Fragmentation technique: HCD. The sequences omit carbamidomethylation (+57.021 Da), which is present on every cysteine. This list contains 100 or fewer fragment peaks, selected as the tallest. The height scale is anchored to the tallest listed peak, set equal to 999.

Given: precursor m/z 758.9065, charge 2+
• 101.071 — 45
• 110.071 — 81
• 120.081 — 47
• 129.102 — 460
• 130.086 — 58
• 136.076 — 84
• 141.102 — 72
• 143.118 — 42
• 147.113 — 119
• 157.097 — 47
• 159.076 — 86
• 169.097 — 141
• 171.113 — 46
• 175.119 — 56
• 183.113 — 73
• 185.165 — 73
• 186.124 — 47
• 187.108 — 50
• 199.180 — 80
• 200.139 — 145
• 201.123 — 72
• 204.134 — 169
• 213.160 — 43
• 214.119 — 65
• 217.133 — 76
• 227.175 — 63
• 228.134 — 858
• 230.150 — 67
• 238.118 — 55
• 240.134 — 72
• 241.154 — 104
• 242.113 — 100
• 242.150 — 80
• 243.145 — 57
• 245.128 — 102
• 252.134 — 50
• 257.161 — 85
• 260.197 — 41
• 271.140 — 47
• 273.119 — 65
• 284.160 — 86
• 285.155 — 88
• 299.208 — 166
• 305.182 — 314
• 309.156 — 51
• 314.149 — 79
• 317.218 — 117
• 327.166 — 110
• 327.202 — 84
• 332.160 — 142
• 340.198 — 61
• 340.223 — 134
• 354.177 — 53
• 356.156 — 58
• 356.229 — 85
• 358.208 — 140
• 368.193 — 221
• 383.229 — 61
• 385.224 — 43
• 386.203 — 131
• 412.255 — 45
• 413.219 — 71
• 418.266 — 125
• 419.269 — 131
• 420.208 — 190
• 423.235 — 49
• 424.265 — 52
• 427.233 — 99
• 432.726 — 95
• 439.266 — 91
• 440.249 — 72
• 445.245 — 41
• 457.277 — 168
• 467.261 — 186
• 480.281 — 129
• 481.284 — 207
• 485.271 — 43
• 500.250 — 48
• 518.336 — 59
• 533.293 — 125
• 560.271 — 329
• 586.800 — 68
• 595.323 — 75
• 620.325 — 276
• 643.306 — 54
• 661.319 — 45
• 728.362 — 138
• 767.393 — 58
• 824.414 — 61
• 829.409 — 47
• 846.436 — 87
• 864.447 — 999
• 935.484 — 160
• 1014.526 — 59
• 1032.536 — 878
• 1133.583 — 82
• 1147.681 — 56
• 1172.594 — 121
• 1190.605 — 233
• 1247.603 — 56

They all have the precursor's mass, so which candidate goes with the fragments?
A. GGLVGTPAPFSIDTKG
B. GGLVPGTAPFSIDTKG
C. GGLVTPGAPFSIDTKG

Final answer: A, GGLVGTPAPFSIDTKG.

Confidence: almost certain
Annotated peaks: 120.081 [immonium F] | 129.102 [internal-VG-CO] | 141.102 [internal-PA-CO] | 143.118 [internal-GL-CO] | 157.097 [internal-VG] | 159.076 [internal-GT] | 169.097 [internal-PA] | 171.113 [internal-GL] | 183.113 [internal-SI-H2O] | 185.165 [internal-LV-CO] | 186.124 [y2-H2O] | 187.108 [y2-NH3] | 200.139 [a3] | 201.123 [internal-SI] | 204.134 [y2] | 213.160 [internal-LV] | 217.133 [internal-PF-CO] | 228.134 [b3] | 230.150 [internal-TK] | 245.128 [internal-PF] | 299.208 [a4] | 305.182 [y3] | 314.149 [internal-PFS-H2O] | 327.166 [internal-GTPA] | 327.202 [b4] | 332.160 [internal-PFS] | 413.219 [internal-PAPF] | 420.208 [y4] | 432.726 [y8++] | 445.245 [internal-PFSI] | 457.277 [a6] | 467.261 [b6-H2O] | 485.271 [b6] | 500.250 [internal-PAPFS] | 533.293 [y5] | 560.271 [internal-PFSID] | 586.800 [y12-H2O++] | 620.325 [y6] | 661.319 [internal-PFSIDT] | 767.393 [y7] | 846.436 [y8-H2O] | 864.447 [y8] | 935.484 [y9] | 1014.526 [y10-H2O] | 1032.536 [y10] | 1133.583 [y11] | 1172.594 [y12-H2O] | 1190.605 [y12]